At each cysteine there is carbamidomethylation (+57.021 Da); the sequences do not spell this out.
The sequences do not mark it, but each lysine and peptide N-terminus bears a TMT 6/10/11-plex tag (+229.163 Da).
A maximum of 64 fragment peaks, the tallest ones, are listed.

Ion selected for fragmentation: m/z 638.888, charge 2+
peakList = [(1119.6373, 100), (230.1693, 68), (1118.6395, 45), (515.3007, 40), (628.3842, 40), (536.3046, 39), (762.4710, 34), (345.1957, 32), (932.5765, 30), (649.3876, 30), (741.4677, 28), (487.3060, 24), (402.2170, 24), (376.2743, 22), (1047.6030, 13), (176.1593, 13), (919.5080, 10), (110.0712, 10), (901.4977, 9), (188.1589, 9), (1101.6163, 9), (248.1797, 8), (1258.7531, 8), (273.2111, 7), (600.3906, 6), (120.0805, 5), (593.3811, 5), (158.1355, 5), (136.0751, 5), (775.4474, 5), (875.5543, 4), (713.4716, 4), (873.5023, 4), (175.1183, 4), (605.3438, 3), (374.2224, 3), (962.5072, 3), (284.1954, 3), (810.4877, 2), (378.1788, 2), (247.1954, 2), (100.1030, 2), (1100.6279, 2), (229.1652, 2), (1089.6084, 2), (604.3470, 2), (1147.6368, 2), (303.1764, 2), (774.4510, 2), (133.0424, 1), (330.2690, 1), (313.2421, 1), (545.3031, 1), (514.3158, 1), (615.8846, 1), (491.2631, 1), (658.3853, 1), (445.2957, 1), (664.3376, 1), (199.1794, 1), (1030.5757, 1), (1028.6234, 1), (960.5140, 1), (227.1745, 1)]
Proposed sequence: DGILLCK
Match confidence: very high, 99%
Alternative assignments: none close
Molecular formula: C51[13C]8H103N11[15N]2O15S; Share of listed intensity explained: 60%; Residues the ladder does not order: none
Fragment ions: 376.27 y1; 536.30 y2; 649.39 y3; 762.47 y4; 875.55 y5; 932.58 y6; 345.20 b1; 402.22 b2; 515.30 b3; 628.38 b4; 741.47 b5; 901.50 b6; 374.22 a2; 487.31 a3; 600.39 a4; 713.47 a5; 873.50 a6; 199.18 internal IL-28; 227.17 internal IL; 284.20 internal GIL; 133.04 immonium C(cam); 230.17 cleaved tag

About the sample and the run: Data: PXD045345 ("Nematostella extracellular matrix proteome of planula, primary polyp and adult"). The sample comes from Nematostella vectensis. Sample details: material: decellularized mesoglea (extracellular matrix). Proteins were proteolysed with trypsin. For these measurements the instrument was Q Exactive.